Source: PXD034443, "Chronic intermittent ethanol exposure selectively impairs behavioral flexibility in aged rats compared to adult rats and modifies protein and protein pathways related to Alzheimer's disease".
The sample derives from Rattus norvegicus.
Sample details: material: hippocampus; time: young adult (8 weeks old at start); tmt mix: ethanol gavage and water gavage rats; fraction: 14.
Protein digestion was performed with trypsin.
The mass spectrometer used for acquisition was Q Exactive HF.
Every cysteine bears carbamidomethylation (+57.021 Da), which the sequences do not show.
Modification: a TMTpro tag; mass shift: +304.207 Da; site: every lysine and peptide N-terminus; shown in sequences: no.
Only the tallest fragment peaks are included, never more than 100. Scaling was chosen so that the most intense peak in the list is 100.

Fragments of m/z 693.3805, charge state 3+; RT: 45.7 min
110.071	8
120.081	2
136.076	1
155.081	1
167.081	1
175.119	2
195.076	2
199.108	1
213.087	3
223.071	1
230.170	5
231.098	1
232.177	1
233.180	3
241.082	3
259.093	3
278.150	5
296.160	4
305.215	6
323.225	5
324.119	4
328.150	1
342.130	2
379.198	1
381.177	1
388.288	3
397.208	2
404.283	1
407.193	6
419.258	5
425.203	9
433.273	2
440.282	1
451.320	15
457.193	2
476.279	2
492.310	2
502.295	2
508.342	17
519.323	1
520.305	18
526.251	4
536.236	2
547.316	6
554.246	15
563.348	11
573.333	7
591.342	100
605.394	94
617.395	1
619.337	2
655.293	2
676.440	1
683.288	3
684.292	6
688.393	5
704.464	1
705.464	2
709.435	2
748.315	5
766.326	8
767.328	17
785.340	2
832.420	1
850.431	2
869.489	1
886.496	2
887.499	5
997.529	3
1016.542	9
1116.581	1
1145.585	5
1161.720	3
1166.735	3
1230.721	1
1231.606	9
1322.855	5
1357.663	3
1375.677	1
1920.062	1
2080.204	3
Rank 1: NTAPPTEEETVPGK
Match confidence: confident
Mods: only the fixed ones
Calculated mass: 2077.1188 Da
Precursor error: +0.4 ppm
Intensity explained: 67%
Bond coverage: 9 of 13
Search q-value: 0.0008
Protein match: Microtubule-associated protein 4 (Map4, Q5M7W5)
Neutral mass: 2077.120 Da
Peak assignments:
y1: 451.320
y2: 508.342
y3: 605.394
y4: 704.464
b1: 419.258
b2: 520.305
b3: 591.342
b4: 688.393
b6: 886.496
b2-H2O: 502.295
b3-H2O: 573.333
b7-H2O: 997.529
a2: 492.310
a3: 563.348
int. PG: 155.081
int. PT: 199.108
int. TE-H2O: 213.087
int. TE: 231.098
int. EE-H2O: 241.082
int. EE: 259.093
int. PPT-H2O: 278.150
int. PPT: 296.160
int. PTE: 328.150
int. PPTE: 425.203
int. PTEE: 457.193
int. PPTEE: 554.246
int. PPTEEE: 683.288
intact tag: 305.215